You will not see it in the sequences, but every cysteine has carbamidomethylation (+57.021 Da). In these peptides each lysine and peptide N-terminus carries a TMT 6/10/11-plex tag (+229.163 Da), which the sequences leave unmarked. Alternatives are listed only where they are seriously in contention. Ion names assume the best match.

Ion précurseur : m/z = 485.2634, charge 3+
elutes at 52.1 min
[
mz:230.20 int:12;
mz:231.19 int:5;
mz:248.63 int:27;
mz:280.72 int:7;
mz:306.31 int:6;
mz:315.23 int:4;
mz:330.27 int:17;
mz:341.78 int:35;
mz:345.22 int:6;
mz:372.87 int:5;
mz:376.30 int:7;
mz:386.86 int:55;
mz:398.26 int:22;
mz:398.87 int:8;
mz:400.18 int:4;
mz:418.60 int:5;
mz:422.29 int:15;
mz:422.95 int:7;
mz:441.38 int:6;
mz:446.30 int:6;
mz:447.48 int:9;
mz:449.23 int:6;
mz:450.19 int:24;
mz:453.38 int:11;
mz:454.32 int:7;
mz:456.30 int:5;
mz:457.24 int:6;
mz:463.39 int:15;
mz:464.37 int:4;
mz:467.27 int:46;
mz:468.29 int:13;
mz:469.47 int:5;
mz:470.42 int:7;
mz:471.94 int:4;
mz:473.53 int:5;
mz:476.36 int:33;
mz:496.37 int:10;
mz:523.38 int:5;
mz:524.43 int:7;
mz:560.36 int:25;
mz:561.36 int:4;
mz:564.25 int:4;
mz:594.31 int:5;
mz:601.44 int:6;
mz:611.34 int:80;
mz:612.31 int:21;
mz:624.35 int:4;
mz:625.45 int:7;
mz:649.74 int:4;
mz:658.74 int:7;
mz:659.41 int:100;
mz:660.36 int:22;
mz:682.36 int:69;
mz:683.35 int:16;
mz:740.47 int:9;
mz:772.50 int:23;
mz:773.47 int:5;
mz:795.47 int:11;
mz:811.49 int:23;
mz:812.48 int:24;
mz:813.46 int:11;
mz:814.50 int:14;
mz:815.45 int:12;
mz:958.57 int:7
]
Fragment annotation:
248.63 → y4 2+
306.31 → y5 2+
330.27 → b4 2+
341.78 → y6 2+
386.86 → b5 2+
398.26 → y7 2+
422.29 → b6 2+
496.37 → y4
523.38 → b8 2+
560.36 → b3
561.36 → b3 isotope
594.31 → y5-NH3
601.44 → b9 2+
611.34 → y5
612.31 → y5 isotope
659.41 → b4
660.36 → b4 isotope
682.36 → y6
683.35 → y6 isotope
772.50 → b5
773.47 → b5 isotope
795.47 → y7
958.57 → b7
First choice: CVAVIADSRPH (prob. 99%)
Modified residues: only the fixed ones
Formula: C59[13C]4H105N18[15N]O18S
Calculated mass: 1452.7710 Da
Precursor error: -1.8 ppm
Matched intensity: 59%
Protein: 5,6-dihydroxyindole-2-carboxylic acid oxidase (Tyrp1, P07147)
Location: 65-75
Protein's organism: Mus musculus
Measured neutral mass: 1452.768 Da
Stretches of unproven order: C1-A3, P10-H11

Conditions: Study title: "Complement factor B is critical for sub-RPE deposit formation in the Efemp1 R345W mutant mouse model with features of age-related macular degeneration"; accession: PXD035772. The specimen is from Mus musculus. The proteins had been digested by trypsin. MS instrument: Orbitrap Fusion Lumos | fragmentation: CID. Expect fragment mass errors of up to 0.5 m/z.